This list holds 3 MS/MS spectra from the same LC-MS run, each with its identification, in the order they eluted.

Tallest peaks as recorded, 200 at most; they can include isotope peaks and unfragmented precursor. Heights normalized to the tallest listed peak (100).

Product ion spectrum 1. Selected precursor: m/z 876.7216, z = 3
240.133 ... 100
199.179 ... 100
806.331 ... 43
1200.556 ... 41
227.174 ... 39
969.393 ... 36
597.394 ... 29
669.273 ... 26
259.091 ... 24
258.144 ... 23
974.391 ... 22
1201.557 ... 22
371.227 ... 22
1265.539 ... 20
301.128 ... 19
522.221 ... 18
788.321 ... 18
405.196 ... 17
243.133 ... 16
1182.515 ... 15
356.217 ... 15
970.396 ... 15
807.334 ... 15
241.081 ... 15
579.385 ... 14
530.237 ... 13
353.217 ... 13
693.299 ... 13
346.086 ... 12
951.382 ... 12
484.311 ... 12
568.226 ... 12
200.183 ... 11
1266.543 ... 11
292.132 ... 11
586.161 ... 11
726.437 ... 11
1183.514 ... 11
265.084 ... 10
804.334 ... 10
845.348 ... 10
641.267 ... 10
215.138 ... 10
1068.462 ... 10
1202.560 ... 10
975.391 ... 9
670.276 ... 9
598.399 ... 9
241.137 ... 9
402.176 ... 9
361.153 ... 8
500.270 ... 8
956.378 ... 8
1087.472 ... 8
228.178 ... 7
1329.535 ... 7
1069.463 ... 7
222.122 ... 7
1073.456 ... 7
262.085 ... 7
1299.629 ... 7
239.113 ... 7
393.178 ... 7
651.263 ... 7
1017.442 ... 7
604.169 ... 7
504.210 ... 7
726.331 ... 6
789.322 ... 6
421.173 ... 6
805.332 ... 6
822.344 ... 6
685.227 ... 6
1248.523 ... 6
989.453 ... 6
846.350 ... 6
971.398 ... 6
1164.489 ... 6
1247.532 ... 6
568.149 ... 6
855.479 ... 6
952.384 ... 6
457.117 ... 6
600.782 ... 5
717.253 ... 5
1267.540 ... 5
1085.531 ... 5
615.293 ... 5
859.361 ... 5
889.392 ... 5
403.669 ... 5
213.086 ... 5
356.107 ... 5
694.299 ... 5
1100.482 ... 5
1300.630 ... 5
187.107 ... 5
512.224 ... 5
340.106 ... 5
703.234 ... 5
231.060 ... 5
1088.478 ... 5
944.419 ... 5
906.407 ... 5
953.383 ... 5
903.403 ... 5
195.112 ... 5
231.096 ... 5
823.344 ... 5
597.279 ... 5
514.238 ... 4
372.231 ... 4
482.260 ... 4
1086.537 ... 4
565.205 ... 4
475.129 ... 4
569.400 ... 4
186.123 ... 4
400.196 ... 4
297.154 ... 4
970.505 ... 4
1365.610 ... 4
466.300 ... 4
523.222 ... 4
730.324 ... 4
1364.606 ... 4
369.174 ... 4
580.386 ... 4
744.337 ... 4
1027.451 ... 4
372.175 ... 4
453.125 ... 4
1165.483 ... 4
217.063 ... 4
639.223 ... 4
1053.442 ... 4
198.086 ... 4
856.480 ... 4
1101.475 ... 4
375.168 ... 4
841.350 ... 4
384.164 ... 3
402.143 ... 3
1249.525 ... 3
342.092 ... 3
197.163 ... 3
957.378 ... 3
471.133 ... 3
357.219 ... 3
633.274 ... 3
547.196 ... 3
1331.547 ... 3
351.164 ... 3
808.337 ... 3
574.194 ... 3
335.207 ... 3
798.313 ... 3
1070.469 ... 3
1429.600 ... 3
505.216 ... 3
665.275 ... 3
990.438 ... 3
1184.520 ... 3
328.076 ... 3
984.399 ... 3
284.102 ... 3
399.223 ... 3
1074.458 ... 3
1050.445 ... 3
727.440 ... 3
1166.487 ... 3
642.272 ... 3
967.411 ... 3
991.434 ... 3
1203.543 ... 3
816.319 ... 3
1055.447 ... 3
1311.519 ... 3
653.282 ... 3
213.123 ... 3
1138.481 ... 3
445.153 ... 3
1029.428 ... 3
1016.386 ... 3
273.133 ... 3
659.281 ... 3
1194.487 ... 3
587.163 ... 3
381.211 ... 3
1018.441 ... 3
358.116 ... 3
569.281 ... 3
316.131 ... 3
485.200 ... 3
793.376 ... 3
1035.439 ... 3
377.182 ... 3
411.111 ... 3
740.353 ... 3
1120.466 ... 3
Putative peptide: LIEKIEEDDDVM(ox)NVYHTM(diox)KEE (confidence 0.90)
Ion assignments:
mz,ion
405.196,y3
568.226,y4
669.273,y5
806.331,y6
403.669,y6(2+)
969.393,y7
485.200,y7(2+)
1068.462,y8
1182.515,y9
1329.535,y10
665.275,y10(2+)
1016.386,y16(2+)
227.174,b2
356.217,b3
484.311,b4
597.394,b5
726.437,b6
855.479,b7
970.505,b8
1085.531,b9
1200.556,b10
600.782,b10(2+)
1299.629,b11
259.091,y2-H2O
651.263,y5-H2O
788.321,y6-H2O
951.382,y7-H2O
1050.445,y8-H2O
1164.489,y9-H2O
1265.539,y10-CH4SO
1311.519,y10-H2O
633.274,y10-CH4SO(2+)
1364.606,y11-CH4SO
466.300,b4-H2O
579.385,b5-H2O
903.403,b15-NH3(2+)
199.179,a2
569.400,a5
215.138,int. IE-CO
231.060,int. DD
239.113,int. HT
240.133,int. EK-H2O
243.133,int. IE
258.144,int. EK
262.085,int. M(ox)N
265.084,int. TM(diox)
273.133,int. YH-CO
292.132,int. M(diox)K
301.128,int. YH
346.086,int. DDD
353.217,int. IEK-H2O
361.153,int. VM(ox)N
371.227,int. IEK
372.175,int. IEE
375.168,int. TM(diox)K-H2O
377.182,int. NVY
384.164,int. YHT-H2O
393.178,int. TM(diox)K
400.196,int. VYH
402.143,int. HTM(diox)
402.176,int. YHT
421.173,int. M(diox)KE
445.153,int. DDDV
475.129,int. EDDD
500.270,int. EKIE
514.238,int. NVYH
522.221,int. TM(diox)KE
530.237,int. HTM(diox)K
565.205,int. YHTM(diox)
200.183,a2 isotope
228.178,b2 isotope
241.137,int. EK-H2O isotope
357.219,b3 isotope
372.231,int. IEK isotope
523.222,int. TM(diox)KE isotope
580.386,b5-H2O isotope
598.399,b5 isotope
670.276,y5 isotope
727.440,b6 isotope
789.322,y6-H2O isotope
807.334,y6 isotope
808.337,y6 2nd isotope
856.480,b7 isotope
952.384,y7-H2O isotope
953.383,y7-H2O 2nd isotope
970.396,y7 isotope
971.398,y7 2nd isotope
1069.463,y8 isotope
1070.469,y8 2nd isotope
1086.537,b9 isotope
1165.483,y9-H2O isotope
1166.487,y9-H2O 2nd isotope
1183.514,y9 isotope
1184.520,y9 2nd isotope
1201.557,b10 isotope
1202.560,b10 2nd isotope
1266.543,y10-CH4SO isotope
1267.540,y10-CH4SO 2nd isotope
1300.630,b11 isotope
1365.610,y11-CH4SO isotope

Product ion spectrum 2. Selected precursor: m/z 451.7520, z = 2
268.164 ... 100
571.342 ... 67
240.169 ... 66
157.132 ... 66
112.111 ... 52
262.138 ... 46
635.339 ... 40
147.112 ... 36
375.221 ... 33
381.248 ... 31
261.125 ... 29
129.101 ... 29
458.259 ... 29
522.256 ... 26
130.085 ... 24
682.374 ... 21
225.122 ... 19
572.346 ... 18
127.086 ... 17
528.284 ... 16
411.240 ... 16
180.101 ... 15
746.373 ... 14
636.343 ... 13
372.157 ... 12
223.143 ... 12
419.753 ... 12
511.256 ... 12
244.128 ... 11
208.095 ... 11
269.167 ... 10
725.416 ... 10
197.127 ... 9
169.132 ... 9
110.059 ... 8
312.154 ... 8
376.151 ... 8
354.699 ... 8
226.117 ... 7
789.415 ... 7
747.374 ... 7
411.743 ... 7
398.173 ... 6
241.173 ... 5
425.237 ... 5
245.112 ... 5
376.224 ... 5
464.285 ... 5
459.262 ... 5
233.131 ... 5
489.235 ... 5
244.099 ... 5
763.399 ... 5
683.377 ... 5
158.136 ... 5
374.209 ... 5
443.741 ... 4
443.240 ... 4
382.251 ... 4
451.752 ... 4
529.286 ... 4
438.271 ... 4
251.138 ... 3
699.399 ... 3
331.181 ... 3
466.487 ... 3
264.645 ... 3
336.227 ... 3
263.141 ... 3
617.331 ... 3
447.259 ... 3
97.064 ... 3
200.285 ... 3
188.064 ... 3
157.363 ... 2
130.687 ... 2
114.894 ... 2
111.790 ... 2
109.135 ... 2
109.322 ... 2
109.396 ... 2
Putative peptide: (+26)-IQIM(ox)IDK (confidence 0.90)
Ion assignments:
mz,ion
147.112,y1
262.138,y2
375.221,y3
522.256,y4
635.339,y5
763.399,y6
268.164,b2
381.248,b3
528.284,b4
129.101,y1-H2O
130.085,y1-NH3
244.128,y2-H2O
245.112,y2-NH3
458.259,y4-CH4SO
571.342,y5-CH4SO
617.331,y5-H2O
699.399,y6-CH4SO
746.373,y6-NH3
251.138,b2-NH3
464.285,b4-CH4SO
511.256,b4-NH3
112.111,a1
240.169,a2
419.753,precursor-CH4SO(2+)
443.240,precursor-NH3(2+)
451.752,precursor(2+)
233.131,int. IM(ox)-CO
261.125,int. IM(ox)
374.209,int. IM(ox)I
376.151,int. M(ox)ID
489.235,int. IM(ox)ID
241.173,a2 isotope
263.141,y2 isotope
269.167,b2 isotope
376.224,y3 isotope
382.251,b3 isotope
443.741,precursor-NH3(2+) isotope
459.262,y4-CH4SO isotope
529.286,b4 isotope
572.346,y5-CH4SO isotope
636.343,y5 isotope
747.374,y6-NH3 isotope

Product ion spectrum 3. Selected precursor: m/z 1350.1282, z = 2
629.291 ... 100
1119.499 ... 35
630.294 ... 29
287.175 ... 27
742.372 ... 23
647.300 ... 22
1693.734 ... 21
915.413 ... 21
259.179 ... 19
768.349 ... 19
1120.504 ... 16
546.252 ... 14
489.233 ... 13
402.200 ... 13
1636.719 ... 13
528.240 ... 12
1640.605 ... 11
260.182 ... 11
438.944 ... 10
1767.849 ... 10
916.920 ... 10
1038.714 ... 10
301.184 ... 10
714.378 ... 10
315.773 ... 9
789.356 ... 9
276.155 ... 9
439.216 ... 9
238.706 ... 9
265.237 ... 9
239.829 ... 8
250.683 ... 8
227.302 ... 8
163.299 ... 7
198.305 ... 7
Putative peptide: (+26)-IFDSGTLVFGPFSADGFFGSGQYEK (confidence 0.90)
Ion assignments:
mz,ion
276.155,y2
439.216,y3
768.349,y7
915.413,y8
1119.499,y10
1636.719,y15
1693.734,y16
287.175,b2
402.200,b3
489.233,b4
546.252,b5
647.300,b6
528.240,b5-H2O
629.291,b6-H2O
742.372,b7-H2O
259.179,a2
630.294,b6-H2O isotope
1120.504,y10 isotope

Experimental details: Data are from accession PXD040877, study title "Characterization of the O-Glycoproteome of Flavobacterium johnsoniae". The sample derives from Flavobacterium johnsoniae UW101. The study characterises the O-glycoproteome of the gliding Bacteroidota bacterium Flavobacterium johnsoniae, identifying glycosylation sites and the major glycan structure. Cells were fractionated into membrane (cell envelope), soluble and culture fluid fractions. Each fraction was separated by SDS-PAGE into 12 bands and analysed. Sample conditions: strain: UW101; material: soluble fraction; extract: SDS-PAGE gel bands, trypsin digest. The peptides come from proteins digested with trypsin. Spectrometer: Orbitrap Fusion Lumos.